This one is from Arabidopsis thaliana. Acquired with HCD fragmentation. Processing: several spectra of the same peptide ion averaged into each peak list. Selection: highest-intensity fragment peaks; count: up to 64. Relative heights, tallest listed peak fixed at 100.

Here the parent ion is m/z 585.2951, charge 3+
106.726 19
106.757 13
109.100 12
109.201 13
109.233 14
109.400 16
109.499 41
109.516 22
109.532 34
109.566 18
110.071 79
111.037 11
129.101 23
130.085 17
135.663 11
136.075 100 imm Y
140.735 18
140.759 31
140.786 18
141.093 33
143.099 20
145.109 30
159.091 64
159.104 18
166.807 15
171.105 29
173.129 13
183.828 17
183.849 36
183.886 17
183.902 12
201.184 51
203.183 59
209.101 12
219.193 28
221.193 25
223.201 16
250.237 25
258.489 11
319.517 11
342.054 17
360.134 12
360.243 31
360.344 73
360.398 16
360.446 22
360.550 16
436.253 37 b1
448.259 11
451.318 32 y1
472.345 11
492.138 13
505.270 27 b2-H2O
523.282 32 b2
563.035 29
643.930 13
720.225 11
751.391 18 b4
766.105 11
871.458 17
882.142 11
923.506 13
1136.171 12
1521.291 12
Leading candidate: (+304.21)-MSVEYDNC(+57.02)K(+304.21)
Estimated confidence: 99%
Modified residues: an iTRAQ 8-plex tag on the N-terminus, carbamidomethylation on C8 and an iTRAQ 8-plex tag on K9; Calculated monoisotopic mass: 1752.8636 Da; Matched intensity: 16%